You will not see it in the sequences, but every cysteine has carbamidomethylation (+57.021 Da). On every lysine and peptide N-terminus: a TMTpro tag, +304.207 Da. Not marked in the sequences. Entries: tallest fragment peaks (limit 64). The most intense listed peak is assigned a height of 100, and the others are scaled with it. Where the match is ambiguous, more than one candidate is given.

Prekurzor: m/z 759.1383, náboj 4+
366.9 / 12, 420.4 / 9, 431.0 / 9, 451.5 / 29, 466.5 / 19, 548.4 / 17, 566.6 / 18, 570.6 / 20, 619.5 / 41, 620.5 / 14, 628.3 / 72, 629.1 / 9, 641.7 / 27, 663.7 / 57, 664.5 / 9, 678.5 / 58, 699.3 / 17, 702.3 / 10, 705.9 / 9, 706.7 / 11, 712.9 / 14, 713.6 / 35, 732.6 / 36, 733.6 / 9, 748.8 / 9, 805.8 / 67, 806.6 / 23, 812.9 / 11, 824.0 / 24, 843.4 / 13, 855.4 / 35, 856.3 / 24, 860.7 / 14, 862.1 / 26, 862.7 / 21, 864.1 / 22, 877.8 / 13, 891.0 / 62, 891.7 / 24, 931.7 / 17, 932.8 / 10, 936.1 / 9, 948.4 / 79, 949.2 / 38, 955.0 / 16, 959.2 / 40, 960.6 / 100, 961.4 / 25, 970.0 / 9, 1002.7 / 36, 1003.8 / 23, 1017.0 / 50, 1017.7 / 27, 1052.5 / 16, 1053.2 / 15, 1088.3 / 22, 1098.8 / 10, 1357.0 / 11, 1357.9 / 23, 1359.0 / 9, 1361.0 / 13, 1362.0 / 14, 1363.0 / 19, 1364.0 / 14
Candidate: NEAIQAAHDAVAQEGQCRVDDK
Est. probability: 99%
Other candidates: none
Modifications: only the fixed ones
Monoisotopic mass: 3032.5231 Da
Error: +0.3 ppm
Cleavages seen: 16 of 21
Protein match: Ubiquitin carboxyl-terminal hydrolase isozyme L1 (UCHL1, P09936)
Position in protein: 136-157
Observed mass: 3032.524 Da
Order not fixed by the main ion series: N1-E2, G15-Q16, C17-D20
Ions assigned: 451.5 -> y1 | 566.6 -> y2 | 641.7 -> y8(2+) | 805.8 -> y11(2+) | 891.0 -> y13(2+) | 948.4 -> y14(2+) | 548.4 -> b2 | 619.5 -> b3 | 732.6 -> b4 | 860.7 -> b5 | 931.7 -> b6 | 1002.7 -> b7 | 628.3 -> b9(2+) | 663.7 -> b10(2+) | 712.9 -> b11(2+) | 748.8 -> b12(2+) | 812.9 -> b13(2+) | 970.0 -> b16(2+) | 862.1 -> b21(3+) | 960.6 -> b16-H2O(2+) | 570.6 -> b8(2+) or y12(3+) | 620.5 -> b3 M+1 | 733.6 -> b4 M+1 | 932.8 -> b6 M+1 | 1003.8 -> b7 M+1

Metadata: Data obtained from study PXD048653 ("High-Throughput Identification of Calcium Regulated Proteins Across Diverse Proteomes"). The sample was prepared from Homo sapiens. Proteome integral solubility alteration (PISA) thermal stability assays were used to find proteins whose thermostability changes with calcium, across human cell lysate, yeast lysate and mouse mitochondria. In these runs, HEK293T lysates treated with EGTA, calcium, magnesium or calcium plus magnesium were heated over a 42-62 °C gradient, and the soluble fractions were TMTpro-multiplexed and fractionated. Conditions of this sample: strain: HEK293T; material: cell lysate, soluble fraction after heating; treatment: thermal gradient 42-62 °C (PISA). Proteins were digested with trypsin. Run on Orbitrap Eclipse, fragmented with CID. Low-resolution MS/MS; allow 0.5 m/z on fragment masses.